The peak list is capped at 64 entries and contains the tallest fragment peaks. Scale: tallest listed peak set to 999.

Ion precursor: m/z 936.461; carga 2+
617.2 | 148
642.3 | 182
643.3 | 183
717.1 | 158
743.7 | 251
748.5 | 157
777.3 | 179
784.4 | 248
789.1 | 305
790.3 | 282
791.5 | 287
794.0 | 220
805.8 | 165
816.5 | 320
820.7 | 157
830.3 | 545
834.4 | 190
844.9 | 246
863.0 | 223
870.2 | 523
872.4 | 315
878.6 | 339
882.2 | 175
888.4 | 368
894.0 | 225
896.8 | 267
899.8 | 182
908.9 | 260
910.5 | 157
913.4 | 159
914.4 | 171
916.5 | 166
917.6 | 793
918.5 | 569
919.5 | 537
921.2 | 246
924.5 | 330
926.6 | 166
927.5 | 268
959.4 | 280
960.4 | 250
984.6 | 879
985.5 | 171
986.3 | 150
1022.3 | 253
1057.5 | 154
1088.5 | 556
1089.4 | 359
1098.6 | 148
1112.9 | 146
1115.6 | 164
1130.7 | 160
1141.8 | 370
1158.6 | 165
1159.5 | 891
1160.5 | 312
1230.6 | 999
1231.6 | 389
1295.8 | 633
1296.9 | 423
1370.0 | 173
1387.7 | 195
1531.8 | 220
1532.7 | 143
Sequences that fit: {"ALVDSGVAAEEVNYINAH": "99%"}
Modified residues: none
Formula: C81H126N22O29
Theoretical neutral mass: 1870.9061 Da
Matched intensity: 30%
Bond coverage: 7 of 17
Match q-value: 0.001
Taxon: Ceratopteris richardii
Observed mass: 1870.907 Da
Specificity: one end was not made by the enzyme
Fragment assignments: 617.2 (y5); 642.3 (b7); 784.4 (b9); 830.3 (y7); 913.4 (b10); 927.5 (prec-H2O(2+)); 959.4 (y8); 1088.5 (y9); 1089.4 (y9+i); 1159.5 (y10); 1160.5 (y10+i); 1230.6 (y11); 1231.6 (y11+i); 1531.8 (b15); 1532.7 (b15+i)

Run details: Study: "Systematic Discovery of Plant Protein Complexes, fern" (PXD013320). The sample analysed here came from Ceratopteris richardii. Digested with trypsin. Measured on Orbitrap Fusion. Fragment tolerance: 0.5 m/z.